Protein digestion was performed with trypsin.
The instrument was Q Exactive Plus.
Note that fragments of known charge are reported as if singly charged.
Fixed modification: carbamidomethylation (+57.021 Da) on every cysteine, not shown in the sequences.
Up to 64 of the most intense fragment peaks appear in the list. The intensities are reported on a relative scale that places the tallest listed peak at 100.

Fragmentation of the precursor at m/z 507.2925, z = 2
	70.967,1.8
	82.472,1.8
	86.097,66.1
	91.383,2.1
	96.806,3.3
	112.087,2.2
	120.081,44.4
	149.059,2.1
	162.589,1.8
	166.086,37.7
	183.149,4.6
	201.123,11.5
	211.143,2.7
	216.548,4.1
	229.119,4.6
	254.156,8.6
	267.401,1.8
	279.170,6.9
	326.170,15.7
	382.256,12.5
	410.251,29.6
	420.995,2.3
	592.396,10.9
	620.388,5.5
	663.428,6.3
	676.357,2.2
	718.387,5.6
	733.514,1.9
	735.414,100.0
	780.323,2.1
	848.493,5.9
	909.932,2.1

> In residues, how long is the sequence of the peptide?
Residue count: 9.

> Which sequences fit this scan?
RPGVPIDLF, 0.99

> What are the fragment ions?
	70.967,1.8 ?
	82.472,1.8 ?
	86.097,66.1 L/I immonium
	91.383,2.1 ?
	96.806,3.3 ?
	112.087,2.2 R-NH3 immonium
	120.081,44.4 F immonium
	149.059,2.1 ?
	162.589,1.8 ?
	166.086,37.7 y1
	183.149,4.6 int(PI-CO)
	201.123,11.5 int(ID-CO)
	211.143,2.7 int(PI)
	216.548,4.1 ?
	229.119,4.6 int(ID)
	254.156,8.6 ?
	267.401,1.8 ?
	279.170,6.9 y2
	326.170,15.7 int(PID)
	382.256,12.5 a4
	410.251,29.6 b4
	420.995,2.3 ?
	592.396,10.9 a6
	620.388,5.5 b6
	663.428,6.3 ?
	676.357,2.2 ?
	718.387,5.6 b7-NH3
	733.514,1.9 ?
	735.414,100.0 b7
	780.323,2.1 ?
	848.493,5.9 b8
	909.932,2.1 ?